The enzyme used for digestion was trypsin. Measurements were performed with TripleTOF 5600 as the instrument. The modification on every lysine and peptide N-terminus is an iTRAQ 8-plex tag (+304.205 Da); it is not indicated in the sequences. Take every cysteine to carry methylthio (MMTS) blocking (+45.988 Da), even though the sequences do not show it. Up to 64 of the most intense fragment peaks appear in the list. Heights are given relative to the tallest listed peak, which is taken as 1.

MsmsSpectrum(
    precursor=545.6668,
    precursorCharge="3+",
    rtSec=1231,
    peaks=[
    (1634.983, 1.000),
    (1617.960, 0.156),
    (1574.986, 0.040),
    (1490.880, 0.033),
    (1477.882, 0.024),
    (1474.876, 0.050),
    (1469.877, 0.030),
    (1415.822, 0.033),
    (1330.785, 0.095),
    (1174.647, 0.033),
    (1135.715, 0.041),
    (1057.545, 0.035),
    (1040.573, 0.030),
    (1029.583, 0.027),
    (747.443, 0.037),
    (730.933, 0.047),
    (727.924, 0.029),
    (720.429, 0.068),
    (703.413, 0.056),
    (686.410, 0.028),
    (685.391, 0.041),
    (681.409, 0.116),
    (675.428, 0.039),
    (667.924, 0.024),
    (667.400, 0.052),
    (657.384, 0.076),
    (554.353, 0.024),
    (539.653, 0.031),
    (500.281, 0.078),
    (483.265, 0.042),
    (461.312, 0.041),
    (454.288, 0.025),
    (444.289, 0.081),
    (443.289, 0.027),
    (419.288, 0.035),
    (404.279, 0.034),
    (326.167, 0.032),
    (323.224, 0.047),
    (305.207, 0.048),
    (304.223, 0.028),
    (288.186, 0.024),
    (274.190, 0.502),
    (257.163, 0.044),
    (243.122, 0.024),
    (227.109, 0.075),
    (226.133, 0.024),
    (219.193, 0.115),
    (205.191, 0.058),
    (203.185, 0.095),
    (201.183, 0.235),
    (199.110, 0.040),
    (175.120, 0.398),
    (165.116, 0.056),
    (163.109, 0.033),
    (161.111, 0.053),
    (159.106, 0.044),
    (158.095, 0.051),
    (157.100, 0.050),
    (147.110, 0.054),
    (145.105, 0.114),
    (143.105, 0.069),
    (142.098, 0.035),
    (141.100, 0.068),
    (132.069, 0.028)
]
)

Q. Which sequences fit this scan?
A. {"RNQKPEVR": "almost certain"}

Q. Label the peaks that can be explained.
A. 158.095 is y1-NH3, 175.120 is y1, 257.163 is y2-NH3, 274.190 is y2, 288.186 is b2²⁺, 461.312 is b1, 483.265 is y4-NH3, 500.281 is y4, 675.428 is a3, 681.409 is b6²⁺, 703.413 is b3, 730.933 is b7²⁺, 1135.715 is b4, 1634.983 is precursor

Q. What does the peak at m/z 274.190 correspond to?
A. m/z 274.190 corresponds to y2, i.e. the last 2 residues (VR), charge 1+.

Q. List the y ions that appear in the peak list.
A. y1, y2 and y4.

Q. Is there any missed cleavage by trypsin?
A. 1 skipped, after R1.

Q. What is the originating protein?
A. Large ribosomal subunit protein eL24 (RPL24, P83731), residues 94 to 101.